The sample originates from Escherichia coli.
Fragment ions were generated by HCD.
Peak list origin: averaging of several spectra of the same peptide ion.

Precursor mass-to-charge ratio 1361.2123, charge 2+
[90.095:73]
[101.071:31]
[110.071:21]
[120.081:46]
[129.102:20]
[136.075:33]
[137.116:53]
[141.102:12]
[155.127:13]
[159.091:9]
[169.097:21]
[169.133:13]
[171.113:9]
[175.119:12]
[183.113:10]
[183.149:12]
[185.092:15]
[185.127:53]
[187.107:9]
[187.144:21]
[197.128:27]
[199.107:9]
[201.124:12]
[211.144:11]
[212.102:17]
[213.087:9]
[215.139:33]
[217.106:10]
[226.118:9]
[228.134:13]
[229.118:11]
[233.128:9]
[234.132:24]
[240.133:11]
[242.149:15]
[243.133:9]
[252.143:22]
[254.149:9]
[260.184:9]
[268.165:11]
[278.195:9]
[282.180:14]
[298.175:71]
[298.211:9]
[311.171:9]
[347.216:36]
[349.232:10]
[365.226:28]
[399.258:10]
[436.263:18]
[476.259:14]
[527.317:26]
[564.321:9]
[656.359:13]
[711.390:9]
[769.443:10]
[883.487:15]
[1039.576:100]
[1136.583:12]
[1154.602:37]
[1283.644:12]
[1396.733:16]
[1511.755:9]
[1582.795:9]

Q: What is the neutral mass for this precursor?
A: With 1.00728 as the proton mass, (m/z − 1.00728) × 2 = 2720.410 Da.

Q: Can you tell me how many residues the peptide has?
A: A total of 24 residues.

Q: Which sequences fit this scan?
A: DK[Label:13C(6)15N(2)]LAQFTSLQADLENGVNLEQTIR[Label:13C(6)15N(4)] (confidence 0.99)

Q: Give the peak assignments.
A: y1 (185.13), y2 (298.21), y3 (399.26), y4 (527.32), y5 (656.36), y6 (769.44), y7 (883.49), y9 (1039.58), b2 (252.14), b3 (365.23), b4 (436.26), b5 (564.32), b6 (711.39), y10-NH3 (1136.58), b2-H2O (234.13), b3-H2O (347.22), Imm-Q (101.07), Imm-F (120.08)

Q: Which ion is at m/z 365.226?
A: m/z 365.226 = b3; the first 3 residues (DKL), charge 1+.

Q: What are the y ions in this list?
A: y1, y2, y3, y4, y5, y6, y7 and y9.

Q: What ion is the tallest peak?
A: The signal at m/z 1039.576 is annotated y9: the last 9 residues (GVNLEQTIR), charge 1+.

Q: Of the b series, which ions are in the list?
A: b2, b3, b4, b5 and b6.